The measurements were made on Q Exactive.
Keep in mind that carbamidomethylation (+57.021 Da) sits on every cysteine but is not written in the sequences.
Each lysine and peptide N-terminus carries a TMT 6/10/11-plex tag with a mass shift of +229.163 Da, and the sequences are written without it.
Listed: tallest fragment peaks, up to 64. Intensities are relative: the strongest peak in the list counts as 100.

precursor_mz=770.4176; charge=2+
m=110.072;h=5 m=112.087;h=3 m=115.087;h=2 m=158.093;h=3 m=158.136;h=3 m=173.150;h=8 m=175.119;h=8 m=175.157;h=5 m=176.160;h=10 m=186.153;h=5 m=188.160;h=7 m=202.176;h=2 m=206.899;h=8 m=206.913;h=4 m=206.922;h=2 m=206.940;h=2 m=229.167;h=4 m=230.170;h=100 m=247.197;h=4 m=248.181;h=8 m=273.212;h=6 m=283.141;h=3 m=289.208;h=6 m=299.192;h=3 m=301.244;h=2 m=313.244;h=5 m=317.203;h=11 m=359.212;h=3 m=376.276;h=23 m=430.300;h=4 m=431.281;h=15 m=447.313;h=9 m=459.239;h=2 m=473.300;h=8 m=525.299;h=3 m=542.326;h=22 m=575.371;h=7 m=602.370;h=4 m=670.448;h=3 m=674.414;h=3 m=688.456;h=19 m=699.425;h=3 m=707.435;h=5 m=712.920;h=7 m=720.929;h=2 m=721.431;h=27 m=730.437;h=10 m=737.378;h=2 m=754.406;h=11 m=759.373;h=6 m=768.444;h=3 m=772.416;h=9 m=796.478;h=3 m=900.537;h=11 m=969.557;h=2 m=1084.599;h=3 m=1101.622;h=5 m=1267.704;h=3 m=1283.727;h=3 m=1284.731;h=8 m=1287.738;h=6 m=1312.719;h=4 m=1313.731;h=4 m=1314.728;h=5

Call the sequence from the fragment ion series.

For the precursor at m/z 770.4176 in charge state 2+, the neutral mass is 1538.821 Da.

From the C-terminus, the y series, with water plus one proton (19.018) as its origin:
y1 376.276: +357.258 = K(+229.16)
y2 447.313: +71.037 = A
y3 575.371: +128.058 = Q
y4 688.456: +113.085 = L/I
y6 900.537: +212.081 = maybe D + P; order not shown
Gap from the last y ion to MH+: 639.29 = a stretch of undetermined residues

b-ion ladder, read starting at the N-terminus, from a single proton (1.007):
b1 317.203: +316.196 = S with the terminal +229.16
b2 473.300: +156.097 = R

The complement of y 900.537 lies 167.00 from b 473.300: S(+79.97)

Putting the steps together: SRS[Phospho][212.081 Da]LQAK. This is not a full sequence. Leu and Ile weigh the same, so both are written L.

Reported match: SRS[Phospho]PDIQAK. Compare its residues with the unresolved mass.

212.081 = PD (calculated 212.080)
Peptide mass: 1538.822 Da (calculated).

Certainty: 99%
Fragment assignments: 376.28 is y1 | 447.31 is y2 | 575.37 is y3 | 688.46 is y4 | 900.54 is y6 | 317.20 is b1 | 473.30 is b2 | 670.45 is y4-18 | 969.56 is y7-98 | 542.33 is b3-98 | 754.41 is b5-98 | 289.21 is a1 | 721.43 is p-98^2+ | 112.09 is immonium R-17 | 230.17 is whole tag